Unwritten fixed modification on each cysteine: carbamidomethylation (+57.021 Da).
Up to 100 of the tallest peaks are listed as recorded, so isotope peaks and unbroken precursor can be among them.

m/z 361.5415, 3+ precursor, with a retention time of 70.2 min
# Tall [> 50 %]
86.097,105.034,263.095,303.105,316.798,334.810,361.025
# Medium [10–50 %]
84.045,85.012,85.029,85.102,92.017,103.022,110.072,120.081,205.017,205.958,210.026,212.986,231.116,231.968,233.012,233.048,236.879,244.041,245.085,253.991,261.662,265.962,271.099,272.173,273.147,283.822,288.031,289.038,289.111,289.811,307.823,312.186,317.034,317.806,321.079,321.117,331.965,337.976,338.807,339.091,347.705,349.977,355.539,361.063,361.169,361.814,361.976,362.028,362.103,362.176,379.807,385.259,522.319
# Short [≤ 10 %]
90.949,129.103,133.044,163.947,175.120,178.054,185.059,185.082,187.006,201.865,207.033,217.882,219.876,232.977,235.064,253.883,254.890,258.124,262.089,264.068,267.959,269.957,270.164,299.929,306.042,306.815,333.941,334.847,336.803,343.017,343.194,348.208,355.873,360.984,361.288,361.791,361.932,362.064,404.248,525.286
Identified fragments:
- y1 +R, 175.12
- y2 +P, 272.17
- y3 +L, 385.26
- y4 +H, 522.32
- y4(2+), 261.66
- y5(2+) +T, 312.19
- y6(2+) +A, 347.71
- y7(2+) +L, 404.25
- b2-H2O, 258.12
- precursor-H2O(3+), 355.54
- internal-HLP, 348.21
- Q-NH3 immonium, 84.05
- L/I immonium, 86.10
- H immonium, 110.07
- F immonium, 120.08
- precursor-H2O(3+)+i, 355.87
Best match: QFLATHLPR - 50% or QFIATHLPR - 50%

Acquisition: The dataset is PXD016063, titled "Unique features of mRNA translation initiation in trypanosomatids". Organisms in this study: Leishmania tarentolae and Trypanosoma cruzi strain CL Brener. The study determines the cryo-EM structure of the 43S pre-initiation complex from Trypanosoma cruzi and compares features with mammals. Mass spectrometry identified the protein composition of purified initiation complexes, including a kinetoplastid-specific DDX60-like helicase. Digested with trypsin. The mass spectrometer was Q Exactive.